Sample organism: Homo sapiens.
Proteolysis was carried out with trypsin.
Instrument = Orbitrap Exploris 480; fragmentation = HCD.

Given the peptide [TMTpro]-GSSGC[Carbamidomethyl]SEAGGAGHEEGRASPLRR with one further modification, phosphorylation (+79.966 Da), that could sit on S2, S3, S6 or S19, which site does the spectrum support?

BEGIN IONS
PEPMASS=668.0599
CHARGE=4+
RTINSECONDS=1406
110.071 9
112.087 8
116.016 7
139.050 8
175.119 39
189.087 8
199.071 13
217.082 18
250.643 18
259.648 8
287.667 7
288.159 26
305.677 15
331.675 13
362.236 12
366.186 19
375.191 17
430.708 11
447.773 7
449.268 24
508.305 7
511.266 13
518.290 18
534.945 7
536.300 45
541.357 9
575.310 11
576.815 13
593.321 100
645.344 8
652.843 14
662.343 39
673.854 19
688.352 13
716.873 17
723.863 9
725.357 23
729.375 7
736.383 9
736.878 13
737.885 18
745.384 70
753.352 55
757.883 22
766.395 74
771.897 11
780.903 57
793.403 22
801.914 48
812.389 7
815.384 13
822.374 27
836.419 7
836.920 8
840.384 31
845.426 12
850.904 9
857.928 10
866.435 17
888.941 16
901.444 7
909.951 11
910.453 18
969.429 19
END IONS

Site assignment: S19 ([TMTpro]-GSSGC[Carbamidomethyl]SEAGGAGHEEGRAS[Phospho]PLRR). The ions y15^2 at 815.384, b6 at 840.384 and b7 at 969.429 fit S19 and not S6. Putting the modification on S19 matches b3 at 536.300, b4 at 593.321 and b5 at 753.352; putting it on S3 does not. Judged by b3 at 536.300, b4 at 593.321 and b5 at 753.352, the fit is to S19 and not to S2.

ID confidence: high
Peak assignments:
  593.321 b4
  766.395 y15-H3PO4^2
  753.352 b5
  801.914 y16-H3PO4^2
  536.300 b3
  175.119 y1
  840.384 b6
  822.374 b6-H2O
  449.268 b2
  725.357 a5
  969.429 b7
  673.854 y12-H3PO4^2
  518.290 b3-H2O
  910.453 y18-H3PO4^2 M+1
  217.082 SE internal
  737.885 y14-H3PO4^2
  866.435 y17-H3PO4^2
  576.815 y10-H3PO4^2
  199.071 SE-H2O internal
  815.384 y15^2
  362.236 b1
  909.951 y18-H3PO4^2
  575.310 b4-H2O
  850.904 y16^2
  541.357 y4
  110.071 immonium H
  112.087 immonium R-NH3
  189.087 SE-CO internal
  645.344 y11-H3PO4^2
  812.389 a6
  447.773 y8-H3PO4^2
  508.305 a3